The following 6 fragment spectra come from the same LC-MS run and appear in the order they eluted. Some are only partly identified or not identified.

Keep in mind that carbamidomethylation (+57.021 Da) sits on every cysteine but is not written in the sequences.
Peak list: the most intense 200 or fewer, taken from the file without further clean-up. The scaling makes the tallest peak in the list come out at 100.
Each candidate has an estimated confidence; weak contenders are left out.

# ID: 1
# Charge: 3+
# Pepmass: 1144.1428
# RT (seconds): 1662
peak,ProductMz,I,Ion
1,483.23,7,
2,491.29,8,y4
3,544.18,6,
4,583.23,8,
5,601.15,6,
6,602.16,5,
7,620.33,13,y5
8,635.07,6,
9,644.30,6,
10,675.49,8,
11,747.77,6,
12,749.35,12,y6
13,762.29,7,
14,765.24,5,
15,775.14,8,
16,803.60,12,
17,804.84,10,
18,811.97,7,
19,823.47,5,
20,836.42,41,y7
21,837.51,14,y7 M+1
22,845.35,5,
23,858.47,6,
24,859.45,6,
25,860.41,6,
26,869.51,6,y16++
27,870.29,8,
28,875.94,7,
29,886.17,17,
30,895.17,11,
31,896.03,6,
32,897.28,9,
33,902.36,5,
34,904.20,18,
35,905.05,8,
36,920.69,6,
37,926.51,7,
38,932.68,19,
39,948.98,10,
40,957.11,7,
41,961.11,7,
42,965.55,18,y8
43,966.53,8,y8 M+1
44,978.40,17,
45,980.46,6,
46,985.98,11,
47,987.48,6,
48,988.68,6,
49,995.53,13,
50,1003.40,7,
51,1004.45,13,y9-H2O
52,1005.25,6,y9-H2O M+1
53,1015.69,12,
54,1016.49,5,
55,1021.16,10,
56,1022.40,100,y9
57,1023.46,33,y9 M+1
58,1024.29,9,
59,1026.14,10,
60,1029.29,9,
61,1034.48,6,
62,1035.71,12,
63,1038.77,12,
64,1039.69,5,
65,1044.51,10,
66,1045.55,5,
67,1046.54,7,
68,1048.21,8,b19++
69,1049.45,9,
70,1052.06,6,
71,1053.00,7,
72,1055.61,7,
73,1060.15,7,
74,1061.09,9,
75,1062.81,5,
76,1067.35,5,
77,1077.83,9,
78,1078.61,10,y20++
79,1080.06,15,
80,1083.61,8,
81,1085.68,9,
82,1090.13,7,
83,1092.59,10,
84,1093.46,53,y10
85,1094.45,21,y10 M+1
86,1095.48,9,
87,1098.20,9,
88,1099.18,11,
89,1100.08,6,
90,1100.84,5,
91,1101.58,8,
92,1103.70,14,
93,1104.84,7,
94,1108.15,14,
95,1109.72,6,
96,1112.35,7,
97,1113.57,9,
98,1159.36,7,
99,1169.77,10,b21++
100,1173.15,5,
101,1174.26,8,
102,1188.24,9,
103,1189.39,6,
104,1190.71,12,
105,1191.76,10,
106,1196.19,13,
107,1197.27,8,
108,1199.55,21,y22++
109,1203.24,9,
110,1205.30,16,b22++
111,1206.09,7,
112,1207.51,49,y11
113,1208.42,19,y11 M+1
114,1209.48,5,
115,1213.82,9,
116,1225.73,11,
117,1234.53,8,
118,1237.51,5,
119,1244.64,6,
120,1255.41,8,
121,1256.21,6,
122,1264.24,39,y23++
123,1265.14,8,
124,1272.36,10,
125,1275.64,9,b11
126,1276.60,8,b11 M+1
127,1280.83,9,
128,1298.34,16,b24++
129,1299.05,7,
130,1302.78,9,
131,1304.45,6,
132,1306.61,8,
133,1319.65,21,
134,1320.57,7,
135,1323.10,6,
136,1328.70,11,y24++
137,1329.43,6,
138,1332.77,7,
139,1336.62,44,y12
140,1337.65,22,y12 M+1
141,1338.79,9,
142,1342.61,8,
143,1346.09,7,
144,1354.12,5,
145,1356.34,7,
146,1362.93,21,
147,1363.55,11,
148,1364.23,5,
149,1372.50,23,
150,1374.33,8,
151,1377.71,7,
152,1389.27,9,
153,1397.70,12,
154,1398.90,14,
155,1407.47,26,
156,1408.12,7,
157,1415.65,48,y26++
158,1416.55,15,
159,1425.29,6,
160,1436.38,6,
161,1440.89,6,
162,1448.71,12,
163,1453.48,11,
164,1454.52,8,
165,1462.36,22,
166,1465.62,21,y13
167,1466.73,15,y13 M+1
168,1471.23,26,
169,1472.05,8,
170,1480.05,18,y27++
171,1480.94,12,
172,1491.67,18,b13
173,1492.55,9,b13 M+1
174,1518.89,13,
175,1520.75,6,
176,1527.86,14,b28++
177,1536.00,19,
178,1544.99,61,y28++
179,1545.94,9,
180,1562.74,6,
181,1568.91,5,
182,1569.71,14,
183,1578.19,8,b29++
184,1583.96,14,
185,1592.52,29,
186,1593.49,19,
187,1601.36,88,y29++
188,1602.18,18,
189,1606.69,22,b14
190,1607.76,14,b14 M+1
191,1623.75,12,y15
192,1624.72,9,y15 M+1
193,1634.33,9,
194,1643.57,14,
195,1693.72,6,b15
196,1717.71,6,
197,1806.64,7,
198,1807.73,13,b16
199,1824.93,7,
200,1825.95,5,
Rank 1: TQLEESSEENKSEDSNGTEENAGESEENTEK (0.99)

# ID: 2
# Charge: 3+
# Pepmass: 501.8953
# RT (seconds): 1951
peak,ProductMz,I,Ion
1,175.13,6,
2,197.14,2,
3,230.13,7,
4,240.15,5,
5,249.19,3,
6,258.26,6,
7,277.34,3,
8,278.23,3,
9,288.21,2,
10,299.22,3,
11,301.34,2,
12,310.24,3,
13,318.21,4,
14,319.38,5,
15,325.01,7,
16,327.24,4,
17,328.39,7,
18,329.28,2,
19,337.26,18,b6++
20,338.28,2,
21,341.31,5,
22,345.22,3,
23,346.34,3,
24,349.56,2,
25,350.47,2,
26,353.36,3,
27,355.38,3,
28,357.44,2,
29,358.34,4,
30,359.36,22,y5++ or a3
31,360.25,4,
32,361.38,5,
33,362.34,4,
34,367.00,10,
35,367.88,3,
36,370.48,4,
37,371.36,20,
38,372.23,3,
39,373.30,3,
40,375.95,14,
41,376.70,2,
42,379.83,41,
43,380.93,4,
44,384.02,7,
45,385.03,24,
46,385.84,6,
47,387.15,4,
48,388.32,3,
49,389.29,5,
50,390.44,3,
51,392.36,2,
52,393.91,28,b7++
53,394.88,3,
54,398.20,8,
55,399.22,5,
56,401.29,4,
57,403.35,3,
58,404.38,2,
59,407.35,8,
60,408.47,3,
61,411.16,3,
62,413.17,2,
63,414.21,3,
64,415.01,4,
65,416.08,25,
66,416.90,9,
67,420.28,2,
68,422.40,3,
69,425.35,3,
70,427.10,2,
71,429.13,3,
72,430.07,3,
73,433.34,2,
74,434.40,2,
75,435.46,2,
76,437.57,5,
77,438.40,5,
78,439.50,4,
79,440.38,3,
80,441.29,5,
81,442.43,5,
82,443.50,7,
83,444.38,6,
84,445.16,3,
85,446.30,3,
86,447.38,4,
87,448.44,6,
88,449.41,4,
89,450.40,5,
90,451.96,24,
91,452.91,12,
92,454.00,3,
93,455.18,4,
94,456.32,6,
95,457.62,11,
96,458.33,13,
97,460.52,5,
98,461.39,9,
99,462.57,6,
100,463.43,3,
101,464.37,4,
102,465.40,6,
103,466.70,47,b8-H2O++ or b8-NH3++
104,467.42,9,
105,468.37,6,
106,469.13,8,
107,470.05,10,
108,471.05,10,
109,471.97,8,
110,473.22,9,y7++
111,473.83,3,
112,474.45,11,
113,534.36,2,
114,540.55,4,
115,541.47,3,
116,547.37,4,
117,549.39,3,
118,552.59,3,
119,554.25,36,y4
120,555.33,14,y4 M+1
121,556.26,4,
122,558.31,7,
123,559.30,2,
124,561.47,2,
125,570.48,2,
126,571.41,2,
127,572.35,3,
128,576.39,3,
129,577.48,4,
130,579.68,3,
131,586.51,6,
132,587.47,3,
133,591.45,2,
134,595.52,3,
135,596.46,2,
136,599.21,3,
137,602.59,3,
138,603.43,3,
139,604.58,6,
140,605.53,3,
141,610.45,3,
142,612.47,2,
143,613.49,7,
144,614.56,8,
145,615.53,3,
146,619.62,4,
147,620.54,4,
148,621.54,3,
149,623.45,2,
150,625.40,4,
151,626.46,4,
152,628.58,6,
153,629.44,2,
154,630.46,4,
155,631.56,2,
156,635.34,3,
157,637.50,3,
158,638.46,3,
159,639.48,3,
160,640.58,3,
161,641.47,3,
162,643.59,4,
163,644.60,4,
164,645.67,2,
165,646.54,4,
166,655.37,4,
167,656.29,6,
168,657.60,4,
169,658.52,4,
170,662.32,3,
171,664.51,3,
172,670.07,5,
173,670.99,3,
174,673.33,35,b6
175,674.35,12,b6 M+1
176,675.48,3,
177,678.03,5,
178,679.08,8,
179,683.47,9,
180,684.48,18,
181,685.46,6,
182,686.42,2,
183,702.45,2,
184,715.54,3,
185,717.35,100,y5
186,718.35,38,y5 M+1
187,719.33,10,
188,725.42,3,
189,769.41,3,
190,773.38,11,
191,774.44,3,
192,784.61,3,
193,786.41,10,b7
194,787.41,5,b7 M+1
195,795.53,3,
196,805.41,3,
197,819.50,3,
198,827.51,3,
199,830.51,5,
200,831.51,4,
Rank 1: TREGNDLYM(ox)EMK as its M+1 isotope (0.90); NQQSQSNMQSHSK (0.05)
The fragments do not clearly separate these candidates.

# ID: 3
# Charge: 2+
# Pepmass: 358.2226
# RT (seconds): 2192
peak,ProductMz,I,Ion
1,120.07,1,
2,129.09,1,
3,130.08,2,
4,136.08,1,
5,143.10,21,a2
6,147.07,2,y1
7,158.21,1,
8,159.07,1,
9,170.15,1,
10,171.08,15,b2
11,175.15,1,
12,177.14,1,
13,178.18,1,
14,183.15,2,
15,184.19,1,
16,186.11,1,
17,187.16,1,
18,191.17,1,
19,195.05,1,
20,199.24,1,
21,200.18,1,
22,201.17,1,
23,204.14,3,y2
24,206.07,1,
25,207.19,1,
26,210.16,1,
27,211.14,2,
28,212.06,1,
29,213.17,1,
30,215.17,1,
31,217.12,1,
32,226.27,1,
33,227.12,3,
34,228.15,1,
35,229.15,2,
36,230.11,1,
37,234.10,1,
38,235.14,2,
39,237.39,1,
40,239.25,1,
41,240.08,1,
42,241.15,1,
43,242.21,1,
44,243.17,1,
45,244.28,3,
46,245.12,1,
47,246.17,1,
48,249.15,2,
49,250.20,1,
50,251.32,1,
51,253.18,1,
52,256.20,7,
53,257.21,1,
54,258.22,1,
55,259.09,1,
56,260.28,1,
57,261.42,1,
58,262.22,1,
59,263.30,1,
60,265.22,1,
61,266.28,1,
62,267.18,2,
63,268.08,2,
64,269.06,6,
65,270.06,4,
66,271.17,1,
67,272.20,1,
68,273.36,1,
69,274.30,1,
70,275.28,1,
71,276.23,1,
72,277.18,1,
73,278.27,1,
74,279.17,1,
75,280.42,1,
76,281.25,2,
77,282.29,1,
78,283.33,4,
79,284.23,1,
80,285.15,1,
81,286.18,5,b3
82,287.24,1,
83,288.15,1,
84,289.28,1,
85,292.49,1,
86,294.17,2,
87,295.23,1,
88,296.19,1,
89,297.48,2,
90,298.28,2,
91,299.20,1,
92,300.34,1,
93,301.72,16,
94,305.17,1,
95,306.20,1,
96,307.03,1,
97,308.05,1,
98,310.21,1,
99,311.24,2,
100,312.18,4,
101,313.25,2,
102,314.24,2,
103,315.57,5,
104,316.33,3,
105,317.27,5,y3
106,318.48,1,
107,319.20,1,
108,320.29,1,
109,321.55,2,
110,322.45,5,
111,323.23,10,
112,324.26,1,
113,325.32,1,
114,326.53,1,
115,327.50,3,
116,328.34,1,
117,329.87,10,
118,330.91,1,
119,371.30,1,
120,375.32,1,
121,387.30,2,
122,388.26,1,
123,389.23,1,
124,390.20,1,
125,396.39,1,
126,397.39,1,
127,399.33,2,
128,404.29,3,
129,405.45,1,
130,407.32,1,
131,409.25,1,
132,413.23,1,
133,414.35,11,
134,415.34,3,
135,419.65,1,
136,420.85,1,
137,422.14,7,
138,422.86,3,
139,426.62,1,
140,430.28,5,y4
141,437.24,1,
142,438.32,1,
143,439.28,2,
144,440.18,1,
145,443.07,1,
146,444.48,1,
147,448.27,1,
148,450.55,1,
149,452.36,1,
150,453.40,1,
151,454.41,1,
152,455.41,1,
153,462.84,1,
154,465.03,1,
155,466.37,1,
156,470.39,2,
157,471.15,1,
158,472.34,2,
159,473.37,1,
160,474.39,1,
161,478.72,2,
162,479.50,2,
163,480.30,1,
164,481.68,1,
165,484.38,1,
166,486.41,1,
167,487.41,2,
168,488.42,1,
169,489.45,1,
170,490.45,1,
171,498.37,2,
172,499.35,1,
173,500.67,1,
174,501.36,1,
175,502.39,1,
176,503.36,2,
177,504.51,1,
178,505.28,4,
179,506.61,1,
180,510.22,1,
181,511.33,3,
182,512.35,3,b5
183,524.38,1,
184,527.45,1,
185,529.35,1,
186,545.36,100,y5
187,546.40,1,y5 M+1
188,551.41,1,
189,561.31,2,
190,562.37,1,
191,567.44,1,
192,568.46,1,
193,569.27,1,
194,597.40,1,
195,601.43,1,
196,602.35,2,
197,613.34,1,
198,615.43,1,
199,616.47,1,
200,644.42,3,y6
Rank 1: AVDLLGK (0.98)

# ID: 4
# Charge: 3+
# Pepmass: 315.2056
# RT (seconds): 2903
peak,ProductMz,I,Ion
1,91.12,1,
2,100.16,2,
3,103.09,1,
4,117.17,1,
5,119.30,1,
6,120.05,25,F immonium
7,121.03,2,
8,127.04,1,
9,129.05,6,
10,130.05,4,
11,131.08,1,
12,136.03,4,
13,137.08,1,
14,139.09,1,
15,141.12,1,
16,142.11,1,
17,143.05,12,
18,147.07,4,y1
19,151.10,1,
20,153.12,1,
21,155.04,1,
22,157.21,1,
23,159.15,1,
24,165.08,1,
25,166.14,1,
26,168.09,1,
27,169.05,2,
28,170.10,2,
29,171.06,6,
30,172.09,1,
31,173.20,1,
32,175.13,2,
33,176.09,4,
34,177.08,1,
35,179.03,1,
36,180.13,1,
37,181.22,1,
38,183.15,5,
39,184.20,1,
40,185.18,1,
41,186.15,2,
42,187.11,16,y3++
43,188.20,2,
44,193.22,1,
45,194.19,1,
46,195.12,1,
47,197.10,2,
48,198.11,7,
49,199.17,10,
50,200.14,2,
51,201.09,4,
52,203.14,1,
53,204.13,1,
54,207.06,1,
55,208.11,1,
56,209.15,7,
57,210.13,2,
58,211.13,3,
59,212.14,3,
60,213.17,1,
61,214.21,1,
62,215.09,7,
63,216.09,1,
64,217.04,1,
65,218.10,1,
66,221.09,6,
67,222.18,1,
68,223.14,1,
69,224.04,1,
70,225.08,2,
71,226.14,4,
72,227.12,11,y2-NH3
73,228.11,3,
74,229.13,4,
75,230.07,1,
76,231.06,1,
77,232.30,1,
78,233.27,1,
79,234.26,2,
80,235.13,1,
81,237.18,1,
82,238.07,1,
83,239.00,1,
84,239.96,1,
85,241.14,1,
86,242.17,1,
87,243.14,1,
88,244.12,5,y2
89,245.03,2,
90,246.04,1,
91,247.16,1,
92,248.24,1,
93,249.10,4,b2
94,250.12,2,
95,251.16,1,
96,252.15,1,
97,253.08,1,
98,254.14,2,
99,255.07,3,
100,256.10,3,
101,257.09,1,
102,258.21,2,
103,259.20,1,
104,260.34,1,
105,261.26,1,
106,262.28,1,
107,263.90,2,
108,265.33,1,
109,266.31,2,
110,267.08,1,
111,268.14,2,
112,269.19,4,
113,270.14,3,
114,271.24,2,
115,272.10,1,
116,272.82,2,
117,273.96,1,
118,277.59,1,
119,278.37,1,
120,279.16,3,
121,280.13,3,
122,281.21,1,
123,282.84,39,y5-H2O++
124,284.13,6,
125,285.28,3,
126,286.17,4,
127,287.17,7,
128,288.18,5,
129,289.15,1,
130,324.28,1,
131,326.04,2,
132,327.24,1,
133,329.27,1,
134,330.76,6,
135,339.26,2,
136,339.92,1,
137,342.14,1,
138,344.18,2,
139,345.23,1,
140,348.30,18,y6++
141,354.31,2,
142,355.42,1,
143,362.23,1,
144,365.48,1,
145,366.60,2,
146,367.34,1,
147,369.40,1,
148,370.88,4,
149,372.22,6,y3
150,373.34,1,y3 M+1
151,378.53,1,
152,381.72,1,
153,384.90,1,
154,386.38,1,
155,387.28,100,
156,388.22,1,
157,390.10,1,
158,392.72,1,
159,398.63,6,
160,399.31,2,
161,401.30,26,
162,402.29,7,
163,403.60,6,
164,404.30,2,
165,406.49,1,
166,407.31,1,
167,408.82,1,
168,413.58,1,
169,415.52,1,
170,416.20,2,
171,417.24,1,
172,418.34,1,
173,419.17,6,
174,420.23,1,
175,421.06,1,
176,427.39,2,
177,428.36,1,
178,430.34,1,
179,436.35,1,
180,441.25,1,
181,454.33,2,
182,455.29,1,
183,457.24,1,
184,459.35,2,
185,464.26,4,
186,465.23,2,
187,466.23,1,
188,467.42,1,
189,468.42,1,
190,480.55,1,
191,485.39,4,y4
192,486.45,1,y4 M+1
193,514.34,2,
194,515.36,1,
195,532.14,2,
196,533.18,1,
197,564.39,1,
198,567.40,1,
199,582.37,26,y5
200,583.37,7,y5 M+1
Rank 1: FTIPIKPK (0.99)

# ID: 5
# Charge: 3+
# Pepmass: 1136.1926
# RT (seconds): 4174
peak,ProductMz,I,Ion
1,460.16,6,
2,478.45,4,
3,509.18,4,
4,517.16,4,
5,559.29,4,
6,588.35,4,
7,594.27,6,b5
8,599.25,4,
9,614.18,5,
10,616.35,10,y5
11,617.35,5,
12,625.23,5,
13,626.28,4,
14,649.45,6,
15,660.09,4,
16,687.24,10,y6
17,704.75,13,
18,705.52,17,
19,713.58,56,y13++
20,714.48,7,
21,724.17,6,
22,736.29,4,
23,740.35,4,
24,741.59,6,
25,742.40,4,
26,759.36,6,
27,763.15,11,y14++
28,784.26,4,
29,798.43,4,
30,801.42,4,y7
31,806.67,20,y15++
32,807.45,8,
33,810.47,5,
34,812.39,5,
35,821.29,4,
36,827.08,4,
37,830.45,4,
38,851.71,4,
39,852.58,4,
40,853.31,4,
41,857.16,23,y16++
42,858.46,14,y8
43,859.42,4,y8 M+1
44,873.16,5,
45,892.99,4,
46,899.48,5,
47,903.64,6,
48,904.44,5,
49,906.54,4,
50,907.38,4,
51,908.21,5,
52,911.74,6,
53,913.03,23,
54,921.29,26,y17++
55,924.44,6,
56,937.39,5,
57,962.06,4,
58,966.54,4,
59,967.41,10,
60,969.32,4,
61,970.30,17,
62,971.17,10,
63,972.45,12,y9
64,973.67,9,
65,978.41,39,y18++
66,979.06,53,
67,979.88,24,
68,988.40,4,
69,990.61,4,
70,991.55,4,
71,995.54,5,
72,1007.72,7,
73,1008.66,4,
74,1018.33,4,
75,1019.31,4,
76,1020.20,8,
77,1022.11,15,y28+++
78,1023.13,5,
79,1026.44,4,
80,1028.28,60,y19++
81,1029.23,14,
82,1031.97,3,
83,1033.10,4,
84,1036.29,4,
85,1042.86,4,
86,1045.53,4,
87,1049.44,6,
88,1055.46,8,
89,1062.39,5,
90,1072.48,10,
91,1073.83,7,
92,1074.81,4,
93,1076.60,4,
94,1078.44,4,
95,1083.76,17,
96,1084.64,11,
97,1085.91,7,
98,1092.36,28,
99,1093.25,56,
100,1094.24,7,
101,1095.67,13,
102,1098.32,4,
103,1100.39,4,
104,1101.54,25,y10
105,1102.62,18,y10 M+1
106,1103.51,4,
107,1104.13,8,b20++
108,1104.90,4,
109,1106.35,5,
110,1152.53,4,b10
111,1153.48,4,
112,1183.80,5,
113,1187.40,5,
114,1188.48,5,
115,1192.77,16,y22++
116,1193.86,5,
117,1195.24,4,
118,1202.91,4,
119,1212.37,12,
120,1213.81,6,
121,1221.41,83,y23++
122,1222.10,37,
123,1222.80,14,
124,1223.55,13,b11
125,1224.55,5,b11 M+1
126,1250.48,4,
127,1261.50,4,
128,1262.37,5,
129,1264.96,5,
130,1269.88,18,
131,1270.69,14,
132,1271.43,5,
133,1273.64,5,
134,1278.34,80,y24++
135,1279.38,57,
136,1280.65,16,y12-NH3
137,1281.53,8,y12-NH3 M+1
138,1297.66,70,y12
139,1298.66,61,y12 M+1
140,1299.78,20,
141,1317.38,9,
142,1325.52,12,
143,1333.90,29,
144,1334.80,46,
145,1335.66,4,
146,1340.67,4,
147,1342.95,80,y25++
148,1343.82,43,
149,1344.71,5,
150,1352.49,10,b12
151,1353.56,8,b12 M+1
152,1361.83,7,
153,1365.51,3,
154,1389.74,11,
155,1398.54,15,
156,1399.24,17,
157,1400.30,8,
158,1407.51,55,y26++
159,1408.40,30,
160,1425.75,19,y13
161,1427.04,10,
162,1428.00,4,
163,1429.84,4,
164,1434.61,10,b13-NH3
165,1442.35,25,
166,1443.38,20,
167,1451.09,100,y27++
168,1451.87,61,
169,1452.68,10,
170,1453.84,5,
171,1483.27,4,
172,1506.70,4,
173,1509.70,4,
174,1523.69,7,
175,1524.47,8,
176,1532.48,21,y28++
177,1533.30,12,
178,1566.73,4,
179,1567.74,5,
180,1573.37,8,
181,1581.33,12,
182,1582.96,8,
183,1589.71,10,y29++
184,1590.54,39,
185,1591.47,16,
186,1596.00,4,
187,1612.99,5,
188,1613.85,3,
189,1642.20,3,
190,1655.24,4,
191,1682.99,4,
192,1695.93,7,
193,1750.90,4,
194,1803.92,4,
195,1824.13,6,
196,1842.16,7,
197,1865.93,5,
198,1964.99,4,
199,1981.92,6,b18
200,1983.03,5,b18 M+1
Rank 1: VEDYSEENGEAEVDQTSVKPVENGNANNLQK (0.99)

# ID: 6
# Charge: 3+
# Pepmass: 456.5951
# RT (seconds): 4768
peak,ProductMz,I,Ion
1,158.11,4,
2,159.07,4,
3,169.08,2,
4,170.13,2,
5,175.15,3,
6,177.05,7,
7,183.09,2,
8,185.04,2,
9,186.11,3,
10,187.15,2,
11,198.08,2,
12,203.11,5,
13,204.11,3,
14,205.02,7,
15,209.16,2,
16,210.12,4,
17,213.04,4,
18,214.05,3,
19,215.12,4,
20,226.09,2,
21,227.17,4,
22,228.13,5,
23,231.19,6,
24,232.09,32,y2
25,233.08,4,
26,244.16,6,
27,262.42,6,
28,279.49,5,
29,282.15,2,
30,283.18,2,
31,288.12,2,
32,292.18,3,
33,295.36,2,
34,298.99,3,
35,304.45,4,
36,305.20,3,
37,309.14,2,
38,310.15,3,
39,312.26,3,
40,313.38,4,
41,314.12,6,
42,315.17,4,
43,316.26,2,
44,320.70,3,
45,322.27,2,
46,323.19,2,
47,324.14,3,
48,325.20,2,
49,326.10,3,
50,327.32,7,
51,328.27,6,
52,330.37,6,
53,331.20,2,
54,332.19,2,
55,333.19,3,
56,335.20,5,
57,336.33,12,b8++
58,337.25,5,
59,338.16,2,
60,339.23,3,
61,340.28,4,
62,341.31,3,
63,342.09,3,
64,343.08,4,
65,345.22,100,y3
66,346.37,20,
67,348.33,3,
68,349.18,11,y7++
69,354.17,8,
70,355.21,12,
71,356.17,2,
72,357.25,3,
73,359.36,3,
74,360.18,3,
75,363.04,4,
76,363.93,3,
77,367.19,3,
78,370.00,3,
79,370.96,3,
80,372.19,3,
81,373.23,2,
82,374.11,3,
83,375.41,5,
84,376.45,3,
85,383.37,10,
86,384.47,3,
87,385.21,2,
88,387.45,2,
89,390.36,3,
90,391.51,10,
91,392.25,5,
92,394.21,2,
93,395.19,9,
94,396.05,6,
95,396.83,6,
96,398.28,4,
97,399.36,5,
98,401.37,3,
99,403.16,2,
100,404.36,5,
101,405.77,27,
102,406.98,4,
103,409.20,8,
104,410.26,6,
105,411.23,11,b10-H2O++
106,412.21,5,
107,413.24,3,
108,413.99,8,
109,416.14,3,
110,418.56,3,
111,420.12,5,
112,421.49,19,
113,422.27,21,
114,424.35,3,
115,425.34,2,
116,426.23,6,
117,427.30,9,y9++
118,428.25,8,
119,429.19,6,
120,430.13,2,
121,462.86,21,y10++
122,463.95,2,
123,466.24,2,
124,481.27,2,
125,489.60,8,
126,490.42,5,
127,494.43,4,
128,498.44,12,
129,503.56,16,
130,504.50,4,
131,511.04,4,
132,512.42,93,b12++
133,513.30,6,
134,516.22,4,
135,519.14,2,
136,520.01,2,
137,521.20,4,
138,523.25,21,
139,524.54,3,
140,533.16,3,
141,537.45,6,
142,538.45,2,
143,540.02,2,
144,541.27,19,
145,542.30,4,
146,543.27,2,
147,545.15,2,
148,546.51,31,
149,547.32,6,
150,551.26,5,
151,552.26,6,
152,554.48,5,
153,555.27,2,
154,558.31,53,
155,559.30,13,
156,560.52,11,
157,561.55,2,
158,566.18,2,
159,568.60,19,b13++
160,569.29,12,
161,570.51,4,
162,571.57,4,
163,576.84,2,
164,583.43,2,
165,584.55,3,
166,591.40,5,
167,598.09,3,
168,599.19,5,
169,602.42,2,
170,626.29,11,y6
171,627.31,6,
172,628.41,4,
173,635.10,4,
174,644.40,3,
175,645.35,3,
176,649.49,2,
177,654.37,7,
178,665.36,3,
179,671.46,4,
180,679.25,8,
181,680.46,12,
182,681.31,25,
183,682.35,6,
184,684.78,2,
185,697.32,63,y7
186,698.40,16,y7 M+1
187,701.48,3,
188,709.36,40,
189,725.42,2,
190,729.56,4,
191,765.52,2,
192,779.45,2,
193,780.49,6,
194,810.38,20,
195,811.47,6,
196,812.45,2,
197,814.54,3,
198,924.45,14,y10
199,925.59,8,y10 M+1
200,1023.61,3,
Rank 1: VSSGLAGVAPPSLGR (0.55); VSSGLAGAVPPSLGR (0.20)
The order of two neighbouring residues is in doubt.

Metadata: The sample analysed here came from Arabidopsis thaliana. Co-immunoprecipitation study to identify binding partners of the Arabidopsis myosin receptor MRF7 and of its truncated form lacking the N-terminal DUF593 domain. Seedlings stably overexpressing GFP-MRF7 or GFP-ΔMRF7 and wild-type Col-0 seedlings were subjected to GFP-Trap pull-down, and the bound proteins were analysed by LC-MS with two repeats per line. Recorded for this sample: strain: Col-0; material: whole seedlings; genotype: overexpression of GFP-ΔMRF7 (lacking DUF593); treatment: GFP-Trap pull-down; time: 2 weeks; medium: half-strength MS agar; extract: GFP-Trap co-immunoprecipitate, in-gel trypsin digest. The proteins had been digested by trypsin. Fragmentation: CID; instrument: LTQ Orbitrap Velos. Expect fragment mass errors of up to 0.5 m/z.